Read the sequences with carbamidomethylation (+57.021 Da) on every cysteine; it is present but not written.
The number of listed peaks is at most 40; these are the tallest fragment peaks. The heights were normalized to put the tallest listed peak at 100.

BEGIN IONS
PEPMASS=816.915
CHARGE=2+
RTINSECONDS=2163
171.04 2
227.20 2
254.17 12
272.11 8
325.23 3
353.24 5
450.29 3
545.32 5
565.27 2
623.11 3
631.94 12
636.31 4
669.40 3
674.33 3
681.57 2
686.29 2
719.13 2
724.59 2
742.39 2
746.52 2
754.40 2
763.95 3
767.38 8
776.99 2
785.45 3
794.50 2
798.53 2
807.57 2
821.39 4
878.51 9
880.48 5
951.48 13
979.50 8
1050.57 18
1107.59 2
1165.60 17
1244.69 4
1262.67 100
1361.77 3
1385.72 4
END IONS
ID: GLTVPDATGFEALEGR - secure
Explained intensity: 74%; Precursor neutral mass: 1631.815 Da; Order not fixed by the main ion series: G1-T3, A12-R16
Assignments: b3-H2O at 254.17; b3 at 272.11; b4-H2O at 353.24; b5-H2O at 450.29; y5 at 545.32; b6-H2O at 565.27; y12^2 at 631.94; b7-H2O at 636.31; y6 at 674.33; b9-H2O at 794.50; y7 at 821.39; y8 at 878.51; y9 at 979.50; y10 at 1050.57; y11 at 1165.60; y12 at 1262.67; y13 at 1361.77

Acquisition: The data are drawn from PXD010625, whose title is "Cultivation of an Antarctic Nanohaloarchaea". The sample: run type: fraction series; organism: Candidatus Nanohaloarchaeum antarcticus with Halorubrum lacusprofundi (enrichment co-culture); material: cells (whole cell protein extract); extract: SDS-PAGE gel slice, in-gel trypsin digest; fraction: gel slice 95-175 kDa. Protease: trypsin. MS instrument: Orbitrap Fusion Lumos. Fragment masses are of low resolution, good to about 0.5 m/z.